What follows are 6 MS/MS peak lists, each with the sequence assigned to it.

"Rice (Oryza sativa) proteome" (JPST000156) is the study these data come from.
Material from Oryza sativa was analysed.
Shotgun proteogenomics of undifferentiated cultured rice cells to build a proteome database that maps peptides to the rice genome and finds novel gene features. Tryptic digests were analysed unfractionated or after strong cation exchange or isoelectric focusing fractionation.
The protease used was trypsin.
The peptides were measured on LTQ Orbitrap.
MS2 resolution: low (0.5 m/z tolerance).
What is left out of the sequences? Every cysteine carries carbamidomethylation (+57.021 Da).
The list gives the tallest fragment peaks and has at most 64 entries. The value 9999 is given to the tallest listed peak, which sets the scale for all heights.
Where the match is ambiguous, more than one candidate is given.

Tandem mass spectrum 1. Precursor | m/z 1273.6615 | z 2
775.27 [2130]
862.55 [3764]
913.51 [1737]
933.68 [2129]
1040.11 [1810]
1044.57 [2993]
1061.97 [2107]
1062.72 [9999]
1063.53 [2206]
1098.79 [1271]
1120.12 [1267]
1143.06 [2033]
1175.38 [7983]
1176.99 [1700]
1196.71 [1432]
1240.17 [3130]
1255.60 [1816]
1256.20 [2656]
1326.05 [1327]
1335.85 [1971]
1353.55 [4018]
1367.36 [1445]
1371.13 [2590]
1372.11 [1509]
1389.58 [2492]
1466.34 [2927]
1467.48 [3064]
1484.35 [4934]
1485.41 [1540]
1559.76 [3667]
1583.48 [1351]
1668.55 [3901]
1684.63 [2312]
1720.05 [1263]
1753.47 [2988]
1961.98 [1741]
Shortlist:
#1 VSALVDEICGLTLIEASSLTDALR, very likely
Intensity explained: 47%
Source protein: Os03g0734400 protein (LOC_Os03g52400, Q6AVT7)
Protein's organism: Oryza sativa
Residues the ladder does not order: V1-D6, E7-C9, G10-L11, T12-L13, S18-R24
Peak assignments: y7 at 775.27, y8 at 862.55, y9 at 933.68, b10 or y10-H2O at 1044.57, y10 at 1062.72, y10 M+1 at 1063.53, y11 at 1175.38, b13-H2O at 1353.55, y13 at 1389.58, y15 at 1559.76, b16 at 1684.63, y18 at 1961.98

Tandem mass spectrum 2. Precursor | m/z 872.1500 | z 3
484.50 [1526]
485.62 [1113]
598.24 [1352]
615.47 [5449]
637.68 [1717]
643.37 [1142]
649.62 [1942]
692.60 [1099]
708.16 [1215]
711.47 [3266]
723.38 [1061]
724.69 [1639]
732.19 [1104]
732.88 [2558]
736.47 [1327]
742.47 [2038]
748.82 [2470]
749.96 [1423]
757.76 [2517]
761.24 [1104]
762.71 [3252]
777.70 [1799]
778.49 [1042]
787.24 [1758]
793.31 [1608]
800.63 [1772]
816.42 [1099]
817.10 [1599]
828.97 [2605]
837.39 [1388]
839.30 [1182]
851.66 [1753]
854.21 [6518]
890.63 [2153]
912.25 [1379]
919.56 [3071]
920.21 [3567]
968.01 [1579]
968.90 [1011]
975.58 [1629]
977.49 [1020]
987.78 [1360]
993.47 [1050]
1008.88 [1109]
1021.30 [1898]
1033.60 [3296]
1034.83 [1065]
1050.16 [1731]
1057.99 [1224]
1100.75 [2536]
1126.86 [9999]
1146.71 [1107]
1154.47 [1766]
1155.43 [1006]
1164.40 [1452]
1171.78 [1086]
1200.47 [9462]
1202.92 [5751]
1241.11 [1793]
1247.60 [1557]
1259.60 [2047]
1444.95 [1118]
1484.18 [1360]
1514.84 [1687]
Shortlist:
#1 NTFGELDQSVRPVAPLLFLQTLR, near certain
Intensity explained: 44%
Residues the ladder does not order: N1-T2, D7-V10, P12-V13, P15-L16, L19-T21, L22-R23
Peak assignments: b11-H2O++ at 615.47, y19+++ at 732.88, y13++ at 762.71, y6 at 777.70, b16-H2O++ at 854.21, y7 at 890.63, b17++ or y16++ at 919.56, b9-NH3 at 975.58, y17++ at 977.49, b18++ at 993.47, y18++ at 1033.60, y9 at 1100.75, y20++ at 1126.86, b21++ at 1164.40, y10 at 1171.78, y21++ at 1200.47, b11 at 1247.60, b14 at 1514.84

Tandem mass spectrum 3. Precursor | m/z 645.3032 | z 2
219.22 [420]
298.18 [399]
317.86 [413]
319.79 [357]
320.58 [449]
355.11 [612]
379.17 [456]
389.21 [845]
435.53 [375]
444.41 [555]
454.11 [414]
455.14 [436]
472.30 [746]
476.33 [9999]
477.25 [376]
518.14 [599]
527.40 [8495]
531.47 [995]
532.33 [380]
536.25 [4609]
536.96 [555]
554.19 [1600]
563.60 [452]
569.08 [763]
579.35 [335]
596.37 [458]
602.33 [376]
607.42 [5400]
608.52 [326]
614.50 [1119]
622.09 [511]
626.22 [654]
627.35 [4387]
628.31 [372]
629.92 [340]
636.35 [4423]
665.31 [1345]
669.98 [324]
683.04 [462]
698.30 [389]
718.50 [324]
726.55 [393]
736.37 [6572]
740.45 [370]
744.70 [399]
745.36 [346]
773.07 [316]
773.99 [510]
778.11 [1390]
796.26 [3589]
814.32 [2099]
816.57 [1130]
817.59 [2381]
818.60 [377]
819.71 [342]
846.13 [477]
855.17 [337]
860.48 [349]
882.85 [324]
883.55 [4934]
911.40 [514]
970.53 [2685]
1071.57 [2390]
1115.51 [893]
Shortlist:
#1 FATSFEMPGFR, near certain
Intensity explained: 64%
Residues the ladder does not order: F1-A2, G9-F10
Peak assignments: b2 at 219.22, b4-H2O at 389.21, y4 at 476.33, y4 M+1 at 477.25, y9-H2O++ at 527.40, y9++ or b5-H2O at 536.25, b5 at 554.19, y5 at 607.42, y5 M+1 at 608.52, p-H2O++ at 636.35, b6-H2O at 665.31, y6 at 736.37, b7 at 814.32, y7 at 883.55, b8 at 911.40, y8 at 970.53, y9 at 1071.57, b10 at 1115.51

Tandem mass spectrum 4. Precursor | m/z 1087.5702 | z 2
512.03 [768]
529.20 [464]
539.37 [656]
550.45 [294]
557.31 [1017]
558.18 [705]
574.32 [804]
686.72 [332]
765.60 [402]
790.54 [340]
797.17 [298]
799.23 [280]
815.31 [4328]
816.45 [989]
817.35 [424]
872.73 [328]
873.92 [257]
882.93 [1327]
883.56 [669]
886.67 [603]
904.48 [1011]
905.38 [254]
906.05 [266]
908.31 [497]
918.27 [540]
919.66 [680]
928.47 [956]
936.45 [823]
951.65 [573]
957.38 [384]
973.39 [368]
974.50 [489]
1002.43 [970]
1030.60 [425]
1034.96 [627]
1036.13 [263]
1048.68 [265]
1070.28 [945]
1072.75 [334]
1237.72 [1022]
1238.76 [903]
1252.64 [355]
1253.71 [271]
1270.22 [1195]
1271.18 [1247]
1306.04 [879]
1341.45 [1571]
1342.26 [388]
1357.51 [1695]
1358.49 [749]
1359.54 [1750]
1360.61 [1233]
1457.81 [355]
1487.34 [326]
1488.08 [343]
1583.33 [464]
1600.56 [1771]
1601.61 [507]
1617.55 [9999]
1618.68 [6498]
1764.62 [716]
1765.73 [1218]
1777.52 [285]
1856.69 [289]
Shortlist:
#1 LGPAAFPYSPTGSLPGSPSAATK, near certain
Intensity explained: 67%
Residues the ladder does not order: L1-G2, P3-A4, P7-Y8, P10-S13, P15-S17, P18-K23
Peak assignments: a6 at 529.20, b6-H2O at 539.37, b6 at 557.31, y6 at 574.32, y9-H2O at 797.17, b8-H2O at 799.23, y9 at 815.31, y9 M+1 at 816.45, y18++ at 882.93, b9 at 904.48, b9 M+1 at 905.38, y19++ at 918.27, y10 at 928.47, a10 at 973.39, y21++ at 1002.43, y14-H2O at 1252.64, y14-H2O M+1 at 1253.71, b14-H2O at 1341.45, b14-H2O M+1 at 1342.26, y15 at 1357.51, y15 M+1 at 1358.49, b14 at 1359.54, b14 M+1 at 1360.61, b17 or y17-NH3 at 1600.56, y17 at 1617.55, y17 M+1 at 1618.68, y18 at 1764.62

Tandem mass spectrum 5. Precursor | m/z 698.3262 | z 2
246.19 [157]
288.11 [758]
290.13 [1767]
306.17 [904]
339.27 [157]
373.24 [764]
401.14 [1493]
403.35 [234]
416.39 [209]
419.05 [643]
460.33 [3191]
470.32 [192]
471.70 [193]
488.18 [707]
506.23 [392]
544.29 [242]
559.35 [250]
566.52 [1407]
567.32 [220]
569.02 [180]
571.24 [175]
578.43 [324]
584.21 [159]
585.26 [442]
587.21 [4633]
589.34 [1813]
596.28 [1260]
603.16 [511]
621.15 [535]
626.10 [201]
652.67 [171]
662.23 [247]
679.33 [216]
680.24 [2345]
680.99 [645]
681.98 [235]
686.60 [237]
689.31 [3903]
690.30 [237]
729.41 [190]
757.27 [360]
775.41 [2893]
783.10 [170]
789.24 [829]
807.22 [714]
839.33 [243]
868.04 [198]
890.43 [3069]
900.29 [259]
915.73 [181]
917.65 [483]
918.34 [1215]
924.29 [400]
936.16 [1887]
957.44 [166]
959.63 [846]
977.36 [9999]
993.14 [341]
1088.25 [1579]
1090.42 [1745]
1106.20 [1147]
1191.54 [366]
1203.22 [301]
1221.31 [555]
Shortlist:
#1 GFTISDWEGIDR, near certain
Intensity explained: 73%
Residues the ladder does not order: G1-F2, D11-R12
Peak assignments: b3-H2O at 288.11, y2 at 290.13, b3 at 306.17, b4-H2O at 401.14, y3 at 403.35, b4 at 419.05, y4 at 460.33, b5-H2O at 488.18, b5 at 506.23, y10-H2O++ at 587.21, y5 at 589.34, y10++ at 596.28, b6-H2O at 603.16, b6 at 621.15, p-H2O++ at 689.31, y6-H2O at 757.27, y6 at 775.41, b7-H2O at 789.24, b7 at 807.22, y7 at 890.43, b8-H2O at 918.34, b8 at 936.16, y8 at 977.36, y9 at 1090.42, y10 at 1191.54

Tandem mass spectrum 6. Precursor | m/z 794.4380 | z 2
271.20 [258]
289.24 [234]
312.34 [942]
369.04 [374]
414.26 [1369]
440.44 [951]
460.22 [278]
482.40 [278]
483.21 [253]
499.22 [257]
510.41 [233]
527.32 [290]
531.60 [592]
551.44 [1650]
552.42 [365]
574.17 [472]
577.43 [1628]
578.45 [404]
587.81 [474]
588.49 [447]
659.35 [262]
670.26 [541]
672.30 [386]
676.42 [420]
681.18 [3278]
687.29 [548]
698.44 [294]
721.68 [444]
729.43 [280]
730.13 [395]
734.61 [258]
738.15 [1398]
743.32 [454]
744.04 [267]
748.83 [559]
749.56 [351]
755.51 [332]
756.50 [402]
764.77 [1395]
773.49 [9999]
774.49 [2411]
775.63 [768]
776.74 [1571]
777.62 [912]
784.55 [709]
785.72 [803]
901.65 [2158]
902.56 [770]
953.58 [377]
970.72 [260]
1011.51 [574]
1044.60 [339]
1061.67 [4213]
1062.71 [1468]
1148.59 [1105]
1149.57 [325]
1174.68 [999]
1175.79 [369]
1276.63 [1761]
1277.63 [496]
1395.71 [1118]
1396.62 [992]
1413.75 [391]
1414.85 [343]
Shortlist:
#1 INWLCKPVHKHR, near certain
Intensity explained: 72%
Residues the ladder does not order: none
Peak assignments: y2 at 312.34, b3 at 414.26, y3 at 440.44, b4-NH3 at 510.41, b4 at 527.32, y4 at 577.43, y4 M+1 at 578.45, y5 at 676.42, y10++ at 681.18, b5 at 687.29, y11++ at 738.15, y6-H2O at 755.51, y6-NH3 at 756.50, y6 at 773.49, y6 M+1 at 774.49, p-H2O++ at 785.72, y7 at 901.65, y7 M+1 at 902.56, b8 at 1011.51, y8-NH3 at 1044.60, y8 at 1061.67, y8 M+1 at 1062.71, b9 at 1148.59, b9 M+1 at 1149.57, y9 at 1174.68, y9 M+1 at 1175.79, b10 at 1276.63, b10 M+1 at 1277.63, b11-H2O at 1395.71, b11-H2O M+1 at 1396.62, b11 at 1413.75, b11 M+1 at 1414.85